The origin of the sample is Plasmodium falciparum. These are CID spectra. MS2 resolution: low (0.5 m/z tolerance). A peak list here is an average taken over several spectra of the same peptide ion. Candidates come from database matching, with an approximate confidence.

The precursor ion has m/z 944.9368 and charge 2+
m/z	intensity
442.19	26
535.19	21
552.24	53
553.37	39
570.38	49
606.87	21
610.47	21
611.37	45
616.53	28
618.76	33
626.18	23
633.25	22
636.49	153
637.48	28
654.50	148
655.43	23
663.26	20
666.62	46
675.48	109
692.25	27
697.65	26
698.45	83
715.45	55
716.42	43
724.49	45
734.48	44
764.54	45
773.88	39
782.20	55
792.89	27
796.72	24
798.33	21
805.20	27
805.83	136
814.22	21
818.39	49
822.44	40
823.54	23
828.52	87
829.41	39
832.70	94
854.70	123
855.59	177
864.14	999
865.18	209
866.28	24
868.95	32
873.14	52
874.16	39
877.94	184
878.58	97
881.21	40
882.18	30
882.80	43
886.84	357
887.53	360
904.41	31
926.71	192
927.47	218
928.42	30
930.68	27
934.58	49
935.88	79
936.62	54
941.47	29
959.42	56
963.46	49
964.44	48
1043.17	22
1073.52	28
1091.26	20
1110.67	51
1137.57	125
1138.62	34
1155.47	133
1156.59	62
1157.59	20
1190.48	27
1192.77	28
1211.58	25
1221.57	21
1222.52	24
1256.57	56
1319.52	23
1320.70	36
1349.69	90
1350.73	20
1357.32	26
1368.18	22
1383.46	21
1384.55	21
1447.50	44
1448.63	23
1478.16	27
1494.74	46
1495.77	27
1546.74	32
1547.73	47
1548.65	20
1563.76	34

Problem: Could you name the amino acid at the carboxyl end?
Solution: Residue: tyrosine (Y).

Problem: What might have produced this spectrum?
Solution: RAS(+79.97)HTTPVLM(+15.99)EKPYY, 85%; else RASHT(+79.97)TPVLM(+15.99)EKPYY, 10%
Too few site-determining ions to place the modification firmly.

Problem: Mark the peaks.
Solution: y3 (442.19); y4 (570.38); y7 (959.42); y9 (1155.47); y10 (1256.57); y12 (1494.74); b5 (633.25); b10 (1190.48); b11 (1319.52); b12 (1447.50); b14^2 (854.70); y4-H2O (552.24); y7-H2O (941.47); y9-H2O (1137.57); y13-H3PO4 (1563.76); b5-H3PO4 (535.19); b6-H3PO4 (636.49); b7-NH3 (814.22); b11-H3PO4 (1221.57); b12-H3PO4 (1349.69); b12-H3PO4^2 (675.48); b14-H3PO4^2 (805.83); b6-H3PO4 iso1 (637.48); y9 iso1 (1156.59); b12-H3PO4 iso1 (1350.73); b12 iso1 (1448.63); y12 iso1 (1495.77)

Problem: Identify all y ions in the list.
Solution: y3, y4, y7, y9, y10 and y12.

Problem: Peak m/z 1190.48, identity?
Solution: Peak at m/z 1190.48, assigned b10: the first 10 residues (RASHTTPVLM), charge 1+.